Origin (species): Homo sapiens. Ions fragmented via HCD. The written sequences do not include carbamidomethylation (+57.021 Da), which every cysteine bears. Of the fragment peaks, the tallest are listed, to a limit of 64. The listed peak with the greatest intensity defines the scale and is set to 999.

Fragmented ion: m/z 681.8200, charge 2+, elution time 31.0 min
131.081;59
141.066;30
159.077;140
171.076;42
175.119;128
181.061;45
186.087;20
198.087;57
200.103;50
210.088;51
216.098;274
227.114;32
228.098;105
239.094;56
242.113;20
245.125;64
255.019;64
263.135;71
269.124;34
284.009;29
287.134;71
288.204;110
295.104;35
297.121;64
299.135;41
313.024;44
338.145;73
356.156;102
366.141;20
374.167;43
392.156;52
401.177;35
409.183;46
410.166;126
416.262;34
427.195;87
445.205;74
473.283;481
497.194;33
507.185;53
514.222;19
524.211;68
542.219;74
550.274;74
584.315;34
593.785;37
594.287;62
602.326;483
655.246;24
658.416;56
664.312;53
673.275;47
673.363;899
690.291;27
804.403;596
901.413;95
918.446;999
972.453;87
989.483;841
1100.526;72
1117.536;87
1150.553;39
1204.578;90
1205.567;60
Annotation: y1 +R at 175.12, y2 +L at 288.20, y3 +Q at 416.26, y4 +G at 473.28, y5 +E at 602.33, y6 +A at 673.36, y7 +M at 804.40, y8 +N at 918.45, y9 +A at 989.48, y10 +Q at 1117.54, y11 +S at 1204.58, b2 +GT at 159.08, b4 +SQ at 374.17, b5 +A at 445.21, b7 +NM at 690.29, y5-H2O at 584.32, y8-NH3 at 901.41, y9-NH3 at 972.45, y10-NH3 at 1100.53, y10-H2O²⁺ at 550.27, y11-H2O²⁺ at 593.79, b2-H2O at 141.07, b3-H2O at 228.10, b4-H2O at 356.16, b5-H2O at 427.20, b6-NH3 at 542.22, a2 at 131.08, internal AN at 186.09, internal SQ-H2O at 198.09, internal QA at 200.10, internal SQ at 216.10, internal SQA-H2O at 269.12, internal SQA at 287.13, internal SQAN at 401.18
Peptide: GTSQANMAEGQLR (0.90)
Molecular formula: C53H91N19O21S; Calculated mass: 1361.6358 Da; Precursor mass error: -7.6 ppm; Explained intensity: 81%; Protein match: Glutamyl-tRNA(Gln) amidotransferase subunit B, mitochondrial (GATB, O75879); Position in protein: 247-259; Residues whose order the peaks leave open: G1-T2